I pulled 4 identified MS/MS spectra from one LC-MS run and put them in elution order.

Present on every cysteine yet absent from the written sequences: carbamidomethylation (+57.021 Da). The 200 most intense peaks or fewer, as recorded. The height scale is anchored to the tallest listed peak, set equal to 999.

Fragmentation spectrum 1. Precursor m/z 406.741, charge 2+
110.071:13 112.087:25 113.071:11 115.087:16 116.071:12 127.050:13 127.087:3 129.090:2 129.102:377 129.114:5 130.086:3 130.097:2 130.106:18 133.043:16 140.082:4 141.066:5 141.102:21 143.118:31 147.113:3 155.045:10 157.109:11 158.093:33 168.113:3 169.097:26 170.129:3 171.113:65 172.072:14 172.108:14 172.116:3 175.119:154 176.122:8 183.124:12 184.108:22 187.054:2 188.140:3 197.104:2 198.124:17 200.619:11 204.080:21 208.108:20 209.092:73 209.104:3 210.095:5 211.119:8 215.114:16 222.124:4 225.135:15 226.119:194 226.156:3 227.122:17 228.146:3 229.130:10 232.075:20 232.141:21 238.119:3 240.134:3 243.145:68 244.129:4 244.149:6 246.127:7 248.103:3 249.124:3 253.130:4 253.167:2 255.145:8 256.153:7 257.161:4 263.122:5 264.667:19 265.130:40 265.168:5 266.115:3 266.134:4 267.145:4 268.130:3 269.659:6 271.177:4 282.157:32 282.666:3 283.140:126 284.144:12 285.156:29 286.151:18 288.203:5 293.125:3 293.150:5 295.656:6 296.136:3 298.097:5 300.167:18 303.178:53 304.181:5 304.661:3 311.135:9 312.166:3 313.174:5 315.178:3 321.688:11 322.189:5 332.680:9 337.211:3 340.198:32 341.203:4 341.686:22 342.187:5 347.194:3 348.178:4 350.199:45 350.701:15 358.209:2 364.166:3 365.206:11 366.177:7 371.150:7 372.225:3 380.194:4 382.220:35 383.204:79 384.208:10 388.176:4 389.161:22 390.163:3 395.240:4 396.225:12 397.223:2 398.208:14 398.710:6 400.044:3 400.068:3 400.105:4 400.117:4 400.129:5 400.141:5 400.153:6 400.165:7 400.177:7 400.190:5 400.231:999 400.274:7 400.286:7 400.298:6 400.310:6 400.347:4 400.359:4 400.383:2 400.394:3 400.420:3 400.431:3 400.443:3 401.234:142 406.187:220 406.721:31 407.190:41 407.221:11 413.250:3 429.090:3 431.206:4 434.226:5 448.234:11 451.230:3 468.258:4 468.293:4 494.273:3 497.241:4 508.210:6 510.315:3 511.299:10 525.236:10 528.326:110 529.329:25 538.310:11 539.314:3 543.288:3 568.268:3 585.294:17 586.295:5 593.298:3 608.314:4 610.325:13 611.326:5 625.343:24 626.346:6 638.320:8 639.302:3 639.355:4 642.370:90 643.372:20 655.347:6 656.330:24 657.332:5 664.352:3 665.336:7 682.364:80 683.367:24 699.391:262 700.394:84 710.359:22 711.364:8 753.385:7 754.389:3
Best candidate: IGNKPAGR
P(correct): 99%
Could also be: none found
Molecular formula: C34H61N13O10; From protein: Peptidyl-prolyl cis-trans isomerase E (PPIE, Q9UNP9)
Peak identities:
112.087  Imm-R-NH3
129.114  Imm-R
141.102  internal-PA-CO
143.118  a2
157.109  y1-H2O
158.093  y1-NH3
169.097  internal-PA
171.113  b2
172.072  internal-GN
172.116  b2 isotope
175.119  y1
176.122  y1 isotope
198.124  b4-H2O^2
200.619  y4^2
215.114  y2-NH3
226.119  internal-PAG
226.156  internal-KP
227.122  internal-PAG isotope
232.141  y2
243.145  internal-NK
244.149  internal-NK isotope
256.153  y5-NH3^2
257.161  a3
264.667  y5^2
265.168  y5^2 isotope
267.145  b3-H2O
268.130  b3-NH3
285.156  b3
286.151  y3-NH3
300.167  internal-GNK
303.178  y3
304.181  y3 isotope
313.174  y6-NH3^2
321.688  y6^2
322.189  y6^2 isotope
340.198  internal-NKP
341.203  internal-NKP isotope
341.686  y7-NH3^2
342.187  y7-NH3^2 isotope
350.199  y7^2
350.701  y7^2 isotope
382.220  y4-H2O
383.204  y4-NH3
384.208  y4-NH3 isotope
395.240  b4-H2O
396.225  b4-NH3
400.231  y4
413.250  b4
511.299  y5-NH3
528.326  y5
529.329  y5 isotope
625.343  y6-NH3
626.346  y6-NH3 isotope
642.370  y6
643.372  y6 isotope
682.364  y7-NH3
683.367  y7-NH3 isotope
699.391  y7
700.394  y7 isotope

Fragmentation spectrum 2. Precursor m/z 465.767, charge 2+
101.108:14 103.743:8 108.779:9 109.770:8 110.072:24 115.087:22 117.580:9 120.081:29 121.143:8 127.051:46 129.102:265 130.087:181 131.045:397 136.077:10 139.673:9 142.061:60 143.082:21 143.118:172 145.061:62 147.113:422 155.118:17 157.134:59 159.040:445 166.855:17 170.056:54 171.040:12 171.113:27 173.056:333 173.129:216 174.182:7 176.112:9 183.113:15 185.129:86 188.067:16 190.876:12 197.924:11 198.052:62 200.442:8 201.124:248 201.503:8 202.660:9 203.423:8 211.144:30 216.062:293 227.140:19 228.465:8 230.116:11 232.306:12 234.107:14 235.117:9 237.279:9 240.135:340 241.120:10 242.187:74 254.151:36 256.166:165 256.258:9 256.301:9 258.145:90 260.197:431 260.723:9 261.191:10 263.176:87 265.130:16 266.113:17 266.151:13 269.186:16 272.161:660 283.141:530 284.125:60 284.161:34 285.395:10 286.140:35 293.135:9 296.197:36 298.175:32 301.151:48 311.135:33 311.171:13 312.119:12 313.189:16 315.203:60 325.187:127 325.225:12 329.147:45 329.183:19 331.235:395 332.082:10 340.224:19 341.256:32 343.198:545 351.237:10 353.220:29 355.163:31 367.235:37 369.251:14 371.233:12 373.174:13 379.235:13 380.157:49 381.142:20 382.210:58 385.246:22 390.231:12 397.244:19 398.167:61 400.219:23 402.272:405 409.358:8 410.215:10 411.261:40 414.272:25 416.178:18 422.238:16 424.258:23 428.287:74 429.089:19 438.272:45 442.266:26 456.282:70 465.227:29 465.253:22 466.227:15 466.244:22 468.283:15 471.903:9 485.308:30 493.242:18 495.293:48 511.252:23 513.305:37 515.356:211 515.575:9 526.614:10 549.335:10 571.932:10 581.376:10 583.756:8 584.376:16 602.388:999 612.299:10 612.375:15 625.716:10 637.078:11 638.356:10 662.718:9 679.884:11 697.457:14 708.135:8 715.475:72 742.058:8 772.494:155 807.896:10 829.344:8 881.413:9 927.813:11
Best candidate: [Carbamyl]-N[Deamidated]GLSLAALK
P(correct): 99%
Could also be: none found
Molecular formula: C40H71N11O14; From protein: Histone H1.5 (H1-5, P16401)
Peak identities:
101.108  Imm-K
115.087  internal-AA-CO
129.102  y1-H2O
130.087  y1-NH3
131.045  a1
143.082  internal-AA
143.118  internal-GL-CO
147.113  y1
157.134  internal-LA-CO
159.040  b1
171.113  internal-GL
173.129  internal-LS-CO
183.113  internal-LS-H2O
185.129  internal-LA
188.067  a2
198.052  b2-H2O
201.124  internal-LS
216.062  b2
240.135  internal-GLS-H2O
242.187  y2-H2O
254.151  internal-SLA-H2O
256.166  internal-LAA
258.145  internal-GLS
260.197  y2
272.161  internal-SLA
301.151  a3
311.135  b3-H2O
312.119  b3-NH3
329.147  b3
331.235  y3
343.198  internal-SLAA
369.251  internal-LAAL
385.246  y4-NH3
398.167  b4-H2O
402.272  y4
416.178  b4
511.252  b5-H2O
515.356  y5
584.376  y6-H2O
602.388  y6
697.457  y7-H2O
715.475  y7
772.494  y8

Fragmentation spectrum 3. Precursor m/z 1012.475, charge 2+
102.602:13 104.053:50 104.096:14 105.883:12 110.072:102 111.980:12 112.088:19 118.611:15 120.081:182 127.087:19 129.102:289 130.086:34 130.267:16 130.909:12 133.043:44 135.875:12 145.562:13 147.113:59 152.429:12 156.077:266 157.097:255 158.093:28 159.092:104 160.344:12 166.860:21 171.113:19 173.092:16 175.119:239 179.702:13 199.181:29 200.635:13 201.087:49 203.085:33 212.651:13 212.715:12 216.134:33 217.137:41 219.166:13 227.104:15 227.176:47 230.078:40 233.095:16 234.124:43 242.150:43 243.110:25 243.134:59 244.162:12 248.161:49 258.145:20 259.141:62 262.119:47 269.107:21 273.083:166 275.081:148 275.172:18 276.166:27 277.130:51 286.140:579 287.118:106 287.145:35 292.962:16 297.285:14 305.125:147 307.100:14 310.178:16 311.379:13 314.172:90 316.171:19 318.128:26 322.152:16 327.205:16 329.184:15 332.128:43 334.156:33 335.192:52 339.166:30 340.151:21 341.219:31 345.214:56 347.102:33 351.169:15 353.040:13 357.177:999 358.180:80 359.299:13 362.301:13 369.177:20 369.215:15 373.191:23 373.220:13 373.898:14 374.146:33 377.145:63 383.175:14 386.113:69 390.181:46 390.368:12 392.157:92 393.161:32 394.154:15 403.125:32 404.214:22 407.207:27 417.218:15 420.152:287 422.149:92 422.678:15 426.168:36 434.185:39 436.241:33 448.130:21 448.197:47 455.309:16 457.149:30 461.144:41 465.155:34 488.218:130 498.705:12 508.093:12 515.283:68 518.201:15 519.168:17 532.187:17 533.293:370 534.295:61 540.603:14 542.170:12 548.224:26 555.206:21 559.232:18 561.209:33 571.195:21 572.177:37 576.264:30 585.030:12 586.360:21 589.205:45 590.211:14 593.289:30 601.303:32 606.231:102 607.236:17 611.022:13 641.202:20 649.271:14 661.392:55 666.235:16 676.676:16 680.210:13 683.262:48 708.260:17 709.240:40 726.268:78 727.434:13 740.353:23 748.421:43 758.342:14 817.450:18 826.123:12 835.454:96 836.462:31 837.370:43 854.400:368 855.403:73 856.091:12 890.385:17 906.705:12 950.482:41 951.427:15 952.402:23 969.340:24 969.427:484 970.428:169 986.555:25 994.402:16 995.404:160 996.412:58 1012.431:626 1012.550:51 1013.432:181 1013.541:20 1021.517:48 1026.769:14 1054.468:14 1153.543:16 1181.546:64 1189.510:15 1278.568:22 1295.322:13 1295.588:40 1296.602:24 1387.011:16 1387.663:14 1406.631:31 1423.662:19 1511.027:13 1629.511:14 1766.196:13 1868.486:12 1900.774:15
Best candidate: [Carbamyl]-LEAMIQNCADSSKPTSTK
P(correct): 99%
Could also be: none found
Molecular formula: C81H138N24O32S2; From protein: Sterile alpha motif domain-containing protein 9 (SAMD9, Q5K651)
Peak identities:
104.053  Imm-M
129.102  a1
130.086  y1-NH3
133.043  Imm-C(cam)
147.113  y1
157.097  b1
248.161  y2
258.145  a2
286.140  b2
287.145  b2 isotope
316.171  internal-AMI
327.205  internal-KPT
329.184  a3
332.128  internal-EAM
335.192  y3
339.166  b3-H2O
347.102  internal-CAD
357.177  b3
358.180  b3 isotope
373.191  internal-MIQ
436.241  y4
461.144  internal-NCAD
488.218  b4
515.283  y5-H2O
533.293  y5
534.295  y5 isotope
601.303  b5
661.392  y6
748.421  y7
817.450  y8-H2O
835.454  y8
836.462  y8 isotope
950.482  y9
1021.517  y10
1181.546  y11
1189.510  b10
1278.568  y12-NH3
1295.588  y12
1296.602  y12 isotope
1406.631  y13-NH3
1423.662  y13

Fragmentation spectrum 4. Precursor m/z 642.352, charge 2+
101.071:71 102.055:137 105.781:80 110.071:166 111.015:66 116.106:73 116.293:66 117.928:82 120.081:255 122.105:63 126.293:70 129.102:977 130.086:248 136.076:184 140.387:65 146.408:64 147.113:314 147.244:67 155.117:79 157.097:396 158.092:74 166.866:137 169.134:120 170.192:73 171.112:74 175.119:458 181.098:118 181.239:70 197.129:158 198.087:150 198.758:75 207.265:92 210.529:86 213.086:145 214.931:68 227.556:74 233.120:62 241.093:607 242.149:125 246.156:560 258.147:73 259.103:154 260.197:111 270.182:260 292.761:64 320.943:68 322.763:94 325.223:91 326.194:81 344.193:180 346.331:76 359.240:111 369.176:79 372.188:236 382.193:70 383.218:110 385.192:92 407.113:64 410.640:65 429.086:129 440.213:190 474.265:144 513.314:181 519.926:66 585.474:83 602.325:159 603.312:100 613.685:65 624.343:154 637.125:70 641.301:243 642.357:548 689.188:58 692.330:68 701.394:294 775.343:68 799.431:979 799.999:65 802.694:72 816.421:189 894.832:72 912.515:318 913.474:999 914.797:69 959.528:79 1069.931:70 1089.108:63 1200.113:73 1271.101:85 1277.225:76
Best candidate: [Carbamyl]-LLTPDVQDIAR
P(correct): 99%
Could also be: none found
Molecular formula: C55H94N16O19; From protein: Cytohesin-4 (CYTH4, Q9UIA0)
Peak identities:
101.071  Imm-Q
129.102  a1
157.097  b1
158.092  y1-NH3
175.119  y1
246.156  y2
270.182  b2
359.240  y3
440.213  internal-PDVQ
474.265  y4
602.325  y5
701.394  y6
816.421  y7
913.474  y8

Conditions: The sample analysed here came from Homo sapiens. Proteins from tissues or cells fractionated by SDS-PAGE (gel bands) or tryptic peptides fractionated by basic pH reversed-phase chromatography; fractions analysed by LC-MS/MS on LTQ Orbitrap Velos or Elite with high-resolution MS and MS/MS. The sample: clinical group: histologically normal; time: adult; material: CD4+ T cells; extract: basic reversed-phase peptide fractionation; method: basic reversed-phase fractionation, LTQ Orbitrap Velos; fraction: 08. Proteolysis was carried out with trypsin. The spectra were recorded with HCD fragmentation.